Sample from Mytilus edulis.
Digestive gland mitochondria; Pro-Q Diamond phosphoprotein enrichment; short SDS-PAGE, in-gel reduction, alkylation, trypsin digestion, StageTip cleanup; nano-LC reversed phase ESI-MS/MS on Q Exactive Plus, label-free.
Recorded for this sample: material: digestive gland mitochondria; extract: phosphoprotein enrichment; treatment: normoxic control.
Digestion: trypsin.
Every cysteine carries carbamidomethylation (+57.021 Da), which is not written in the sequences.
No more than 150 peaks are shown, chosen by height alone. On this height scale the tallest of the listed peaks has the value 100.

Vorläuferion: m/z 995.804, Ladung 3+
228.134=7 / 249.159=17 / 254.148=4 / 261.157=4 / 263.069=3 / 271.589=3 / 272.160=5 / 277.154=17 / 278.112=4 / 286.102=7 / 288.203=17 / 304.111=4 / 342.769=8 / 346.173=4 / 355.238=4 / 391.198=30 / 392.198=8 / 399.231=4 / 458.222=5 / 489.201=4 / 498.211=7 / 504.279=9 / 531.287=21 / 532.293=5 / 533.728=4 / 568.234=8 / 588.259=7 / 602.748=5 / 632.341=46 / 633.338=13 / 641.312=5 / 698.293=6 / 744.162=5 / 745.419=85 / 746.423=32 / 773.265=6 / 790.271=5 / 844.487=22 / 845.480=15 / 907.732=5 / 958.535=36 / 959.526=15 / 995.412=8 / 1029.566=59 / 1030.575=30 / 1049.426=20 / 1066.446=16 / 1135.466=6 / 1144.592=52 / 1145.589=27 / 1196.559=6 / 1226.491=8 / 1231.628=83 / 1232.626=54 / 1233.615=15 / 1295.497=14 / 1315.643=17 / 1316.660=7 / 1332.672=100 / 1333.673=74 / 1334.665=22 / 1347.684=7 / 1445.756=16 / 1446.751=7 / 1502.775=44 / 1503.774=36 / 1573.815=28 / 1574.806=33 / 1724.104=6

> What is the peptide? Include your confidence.
IYNLNDDM(+15.99)ACSVAGITSDANVLTNELR
Assignment confidence: high, 99%

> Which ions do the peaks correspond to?
y12: 1332.672
y6: 745.419
y11: 1231.628
y12 isotope: 1333.673
y9: 1029.566
y11 isotope: 1232.626
y10: 1144.592
y5: 632.341
y14: 1502.775
y8: 958.535
y14 isotope: 1503.774
y15 isotope: 1574.806
y6 isotope: 746.423
y9 isotope: 1030.575
b3: 391.198
y15: 1573.815
y10 isotope: 1145.589
y12 2nd isotope: 1334.665
y7: 844.487
y4: 531.287
b9-NH3: 1049.426
y12-NH3: 1315.643
a2: 249.159
b2: 277.154
y2: 288.203
y13: 1445.756
b9: 1066.446
b11-H2O: 1295.497
y5 isotope: 633.338
b4: 504.279
b3 isotope: 392.198
y13 isotope: 1446.751
int TSD-H2O: 286.102
int NL: 228.134
y4 isotope: 532.293
int LTNE: 458.222
int GIT: 272.160
int TSD: 304.111
y3-H2O: 399.231
int GIT-H2O: 254.148
int YN: 278.112
int DM(+15.99): 263.069

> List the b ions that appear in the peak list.
b2, b3, b4 and b9.

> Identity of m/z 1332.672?
m/z: 1332.672 | Ion: y12 | Description: the last 12 residues (TSDANVLTNELR), charge 1+